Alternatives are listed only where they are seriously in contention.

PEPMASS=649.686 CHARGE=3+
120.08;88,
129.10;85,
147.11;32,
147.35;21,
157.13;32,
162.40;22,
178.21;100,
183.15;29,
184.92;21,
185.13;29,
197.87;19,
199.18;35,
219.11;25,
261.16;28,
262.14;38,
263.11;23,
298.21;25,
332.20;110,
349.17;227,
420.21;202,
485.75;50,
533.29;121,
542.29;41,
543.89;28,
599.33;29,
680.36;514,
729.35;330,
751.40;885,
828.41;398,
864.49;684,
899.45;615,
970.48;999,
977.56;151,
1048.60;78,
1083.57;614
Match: KAVEGDEVAALIAFLASDK - near certain
Modified residues: none
Matched intensity: 95%
Measured neutral mass: 1946.036 Da
Labelled peaks:
y1: 147.11
y2: 262.14
y3: 349.17
y4: 420.21
y5: 533.29
y6: 680.36
y7: 751.40
y8: 864.49
y9: 977.56
y10: 1048.60
b7: 729.35
b8: 828.41
b9: 899.45
b10: 970.48
b10++: 485.75
b11: 1083.57
b11++: 542.29
y1-H2O: 129.10
AL-CO internal: 157.13
AL internal: 185.13
AF internal: 219.11
FL internal: 261.16
ALI internal: 298.21
IAF internal: 332.20
imm(F): 120.08

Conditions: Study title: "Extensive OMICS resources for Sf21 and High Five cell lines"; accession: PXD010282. Species in the dataset: Spodoptera frugiperda and Trichoplusia ni. The protease here was trypsin. Where isotope peaks gave a fragment's charge, it was converted to its singly charged m/z.